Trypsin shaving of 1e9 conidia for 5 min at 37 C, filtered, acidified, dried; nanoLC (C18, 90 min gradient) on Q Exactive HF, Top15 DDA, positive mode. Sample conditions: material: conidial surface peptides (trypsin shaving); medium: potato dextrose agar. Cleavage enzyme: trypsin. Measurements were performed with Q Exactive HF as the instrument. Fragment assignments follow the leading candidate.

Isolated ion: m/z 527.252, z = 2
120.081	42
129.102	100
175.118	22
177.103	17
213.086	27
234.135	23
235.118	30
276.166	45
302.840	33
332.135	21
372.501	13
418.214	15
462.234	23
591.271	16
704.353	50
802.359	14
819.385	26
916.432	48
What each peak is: y1 = 175.118; y2 = 276.166; y4 = 462.234; y5 = 591.271; y6 = 704.353; y7 = 819.385; y8 = 916.432; b2 = 235.118; y7-NH3 = 802.359; b3-H2O = 332.135; int. PD = 213.086
Sequence: HPDIEGETR, probability 99%
Mods: none; Elemental formula: C43H68N14O17; Monoisotopic mass: 1052.4887 Da; Explained intensity: 57%; Precursor neutral mass: 1052.489 Da